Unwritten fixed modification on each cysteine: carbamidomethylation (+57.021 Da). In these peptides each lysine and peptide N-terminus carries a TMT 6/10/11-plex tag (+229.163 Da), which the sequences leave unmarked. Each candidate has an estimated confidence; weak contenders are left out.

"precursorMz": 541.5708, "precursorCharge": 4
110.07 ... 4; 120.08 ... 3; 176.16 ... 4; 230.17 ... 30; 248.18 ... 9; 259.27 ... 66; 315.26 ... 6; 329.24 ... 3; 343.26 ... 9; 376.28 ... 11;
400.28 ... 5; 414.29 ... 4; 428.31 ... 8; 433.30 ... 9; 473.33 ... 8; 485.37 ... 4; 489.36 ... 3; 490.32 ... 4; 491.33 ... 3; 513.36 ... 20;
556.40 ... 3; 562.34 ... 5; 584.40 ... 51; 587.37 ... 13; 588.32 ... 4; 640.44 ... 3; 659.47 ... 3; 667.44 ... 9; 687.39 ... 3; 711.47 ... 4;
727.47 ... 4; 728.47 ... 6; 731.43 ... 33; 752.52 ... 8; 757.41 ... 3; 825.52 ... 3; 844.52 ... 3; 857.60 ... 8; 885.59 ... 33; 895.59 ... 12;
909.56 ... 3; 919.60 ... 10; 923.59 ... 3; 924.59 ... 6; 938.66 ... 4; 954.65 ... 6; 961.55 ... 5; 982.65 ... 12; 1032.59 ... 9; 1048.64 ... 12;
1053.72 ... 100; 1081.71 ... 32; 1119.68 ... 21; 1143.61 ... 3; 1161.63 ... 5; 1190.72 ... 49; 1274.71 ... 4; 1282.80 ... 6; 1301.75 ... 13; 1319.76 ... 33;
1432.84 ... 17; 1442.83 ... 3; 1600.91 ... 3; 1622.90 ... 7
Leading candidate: IGLAM[Oxidation]IEAAEKEGK
Estimated confidence: almost certain, 99%
Modifications: oxidation on M5
Chemical formula: C87[13C]12H170N19[15N]3O28S
Explained intensity: 46%
Bonds covered: 13 of 13
Ions assigned:
110.07 ... 4 <none>; 120.08 ... 3 <none>; 176.16 ... 4 <none>; 230.17 ... 30 <cleaved tag>; 248.18 ... 9 <none>; 259.27 ... 66 <none>; 315.26 ... 6 <a1>; 329.24 ... 3 <none>; 343.26 ... 9 <b1>; 376.28 ... 11 <y1>;
400.28 ... 5 <b2>; 414.29 ... 4 <none>; 428.31 ... 8 <none>; 433.30 ... 9 <y2>; 473.33 ... 8 <none>; 485.37 ... 4 <a3>; 489.36 ... 3 <none>; 490.32 ... 4 <none>; 491.33 ... 3 <none>; 513.36 ... 20 <b3>;
556.40 ... 3 <a4>; 562.34 ... 5 <y3>; 584.40 ... 51 <b4>; 587.37 ... 13 <none>; 588.32 ... 4 <none>; 640.44 ... 3 <none>; 659.47 ... 3 <none>; 667.44 ... 9 <b5-CH4SO>; 687.39 ... 3 <internal-AEKE>; 711.47 ... 4 <none>;
727.47 ... 4 <none>; 728.47 ... 6 <none>; 731.43 ... 33 <b5>; 752.52 ... 8 <none>; 757.41 ... 3 <none>; 825.52 ... 3 <none>; 844.52 ... 3 <b6>; 857.60 ... 8 <none>; 885.59 ... 33 <none>; 895.59 ... 12 <none>;
909.56 ... 3 <b7-CH4SO>; 919.60 ... 10 <y4>; 923.59 ... 3 <none>; 924.59 ... 6 <none>; 938.66 ... 4 <none>; 954.65 ... 6 <none>; 961.55 ... 5 <none>; 982.65 ... 12 <none>; 1032.59 ... 9 <none>; 1048.64 ... 12 <y5>;
1053.72 ... 100 <none>; 1081.71 ... 32 <none>; 1119.68 ... 21 <y6>; 1143.61 ... 3 <none>; 1161.63 ... 5 <none>; 1190.72 ... 49 <y7>; 1274.71 ... 4 <none>; 1282.80 ... 6 <none>; 1301.75 ... 13 <y8-H2O>; 1319.76 ... 33 <y8>;
1432.84 ... 17 <y9>; 1442.83 ... 3 <none>; 1600.91 ... 3 <none>; 1622.90 ... 7 <none>

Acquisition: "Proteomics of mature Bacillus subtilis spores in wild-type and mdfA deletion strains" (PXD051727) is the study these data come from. The sample is from Bacillus subtilis PY79. Experimental condition: strain: PY79; material: mature spores; extract: high pH reversed-phase peptide fraction; fraction: 5. Proteins were digested with trypsin. Instrument | Orbitrap Fusion.